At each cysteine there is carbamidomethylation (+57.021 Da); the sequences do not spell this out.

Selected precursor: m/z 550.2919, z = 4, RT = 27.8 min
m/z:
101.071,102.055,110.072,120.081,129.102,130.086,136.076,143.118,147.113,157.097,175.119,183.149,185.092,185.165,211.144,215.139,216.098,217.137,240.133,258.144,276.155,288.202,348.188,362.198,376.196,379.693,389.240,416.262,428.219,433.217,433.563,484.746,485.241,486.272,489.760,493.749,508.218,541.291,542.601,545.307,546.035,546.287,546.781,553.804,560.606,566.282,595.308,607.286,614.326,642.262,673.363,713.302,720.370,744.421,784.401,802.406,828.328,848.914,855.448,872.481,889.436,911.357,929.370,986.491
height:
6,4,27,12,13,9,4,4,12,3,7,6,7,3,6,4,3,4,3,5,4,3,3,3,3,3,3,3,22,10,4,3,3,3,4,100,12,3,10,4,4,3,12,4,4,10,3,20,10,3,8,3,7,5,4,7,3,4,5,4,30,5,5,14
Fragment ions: 147.11 y1 +K | 276.16 y2 +E | 389.24 y3 +L | 744.42 y7 | 872.48 y8 +Q | 553.80 y10++ +PH | 486.27 b4 | 614.33 b5 +Q | 376.20 b6++ +H | 433.22 b7++ +N | 489.76 b8++ +I | 546.78 b9++ +N | 595.31 b10++ +P | 542.60 b14+++ | 848.91 b15++ +A | 566.28 b15+++ | 129.10 y1-H2O | 130.09 y1-NH3 | 258.14 y2-H2O | 784.40 y14-NH3++ | 546.04 precursor-NH3++++ | 101.07 imm(Q) | 102.06 imm(E) | 110.07 imm(H) | 546.29 precursor-NH3++++ isotope
Peptide call: REISQHNINPHQGNAILEK (confident)
Modified residues: none | Formula: C93H152N32O30 | Error: +1.5 ppm | Protein: Sodium/hydrogen exchanger 9 (SLC9A9, Q8IVB4) | Residues: 108-126 | Neutral mass: 2197.138 Da

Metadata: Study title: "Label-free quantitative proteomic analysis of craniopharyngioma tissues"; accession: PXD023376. The sample is from Homo sapiens. Label-free proteomic comparison of the two craniopharyngioma subtypes, adamantinomatous (ACP) and papillary (PCP), using frozen tumor tissue. Six ACP and six PCP tumors were each analysed by single-run LC-MS/MS to find subtype-associated protein changes. Sample details: material: tumor tissue; clinical group: papillary craniopharyngioma. The proteins had been digested by trypsin. Fragment spectra were generated by HCD and measured on Q Exactive Plus.